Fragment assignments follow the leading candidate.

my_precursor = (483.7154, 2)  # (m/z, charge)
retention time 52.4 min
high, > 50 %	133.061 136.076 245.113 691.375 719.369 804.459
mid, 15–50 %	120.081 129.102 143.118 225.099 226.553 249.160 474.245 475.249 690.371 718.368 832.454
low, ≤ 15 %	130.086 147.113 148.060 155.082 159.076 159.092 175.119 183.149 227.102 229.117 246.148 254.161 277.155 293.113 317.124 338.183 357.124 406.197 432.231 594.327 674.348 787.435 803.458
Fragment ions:
245.11	y2
136.08	imm. Y
249.16	a2
277.16	b2
406.20	b3
148.06	y1
227.10	y2-H2O
Top hit: LYEMNAPE
Est. probability: 0.95
Mods: none | Chemical formula: C42H63N9O15S | Precursor error: -0.2 ppm | Bond coverage: 4 of 7 | Protein: DNA-directed RNA polymerase subunit beta' (rpoC, H9UF08) | Residues: 565-572 | Organism: Fervidobacterium pennivorans | Precursor neutral mass: 965.416 Da | Order not fixed by the main ion series: L1-Y2, M4-A6

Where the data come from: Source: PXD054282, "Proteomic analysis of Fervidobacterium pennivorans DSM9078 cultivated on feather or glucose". Sample origin: Fervidobacterium pennivorans DSM 9078. Conditions of this sample: strain: DSM 9078; genome: CP003260. Digested with trypsin. The measurements were made on Orbitrap Exploris 480.